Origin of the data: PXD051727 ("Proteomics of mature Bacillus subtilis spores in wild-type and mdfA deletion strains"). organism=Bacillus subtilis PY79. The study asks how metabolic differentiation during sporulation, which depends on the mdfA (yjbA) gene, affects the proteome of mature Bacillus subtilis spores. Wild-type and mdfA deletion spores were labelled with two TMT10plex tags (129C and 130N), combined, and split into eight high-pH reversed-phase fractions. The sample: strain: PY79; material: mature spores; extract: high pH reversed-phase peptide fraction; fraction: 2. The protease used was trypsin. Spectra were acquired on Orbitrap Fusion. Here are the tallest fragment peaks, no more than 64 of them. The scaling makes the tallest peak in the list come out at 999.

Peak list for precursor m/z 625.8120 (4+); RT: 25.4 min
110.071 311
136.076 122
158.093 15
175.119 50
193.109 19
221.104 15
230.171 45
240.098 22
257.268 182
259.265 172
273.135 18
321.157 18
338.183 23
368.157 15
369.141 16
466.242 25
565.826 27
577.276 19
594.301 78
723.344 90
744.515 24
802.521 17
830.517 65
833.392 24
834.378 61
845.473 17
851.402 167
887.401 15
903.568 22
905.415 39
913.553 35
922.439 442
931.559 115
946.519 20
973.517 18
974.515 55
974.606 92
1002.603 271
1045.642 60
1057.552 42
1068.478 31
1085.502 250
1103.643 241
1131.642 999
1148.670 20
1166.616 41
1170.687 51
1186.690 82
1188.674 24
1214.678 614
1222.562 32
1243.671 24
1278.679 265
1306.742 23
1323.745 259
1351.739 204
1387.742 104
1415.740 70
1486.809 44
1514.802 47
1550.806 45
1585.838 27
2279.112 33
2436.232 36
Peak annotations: [(175.119, "y1 +R"), (338.183, "y2 +Y"), (466.242, "y3 +Q"), (594.301, "y4 +Q"), (723.344, "y5 +E"), (851.402, "y6 +Q"), (922.439, "y7 +A"), (1085.502, "y8 +Y"), (1222.562, "y9 +H"), (830.517, "b4"), (931.559, "b5 +T"), (1002.603, "b6 +A"), (1131.642, "b7 +E"), (1278.679, "b8 +M[+15.9949]"), (1415.740, "b9 +H"), (158.093, "y1-NH3"), (321.157, "y2-NH3"), (577.276, "y4-NH3"), (833.392, "y6-H2O"), (834.378, "y6-NH3"), (905.415, "y7-NH3"), (1068.478, "y8-NH3"), (913.553, "b5-H2O"), (1214.678, "b8-CH4SO"), (1351.739, "b9-CH4SO"), (1514.802, "b10-CH4SO"), (1585.838, "b11-CH4SO"), (802.521, "a4"), (903.568, "a5"), (974.606, "a6"), (1103.643, "a7"), (1387.742, "a9"), (110.071, "imm. H"), (136.076, "imm. Y"), (230.171, "cleaved tag")]
Proposed sequence: [+229.1629]-GGK[+229.1629]ETAEM[+15.9949]HYAQEQQYR
Estimated confidence: 99%
Other candidates: -
Calculated mass: 2499.2218 Da | Precursor mass error: -1.2 ppm | Cleavages seen: 13 of 16 | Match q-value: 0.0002 | Protein match: Uncharacterized protein YfkD (yfkD, O34579) | Position in protein: 131-147 | Stretches of unproven order: G1-E4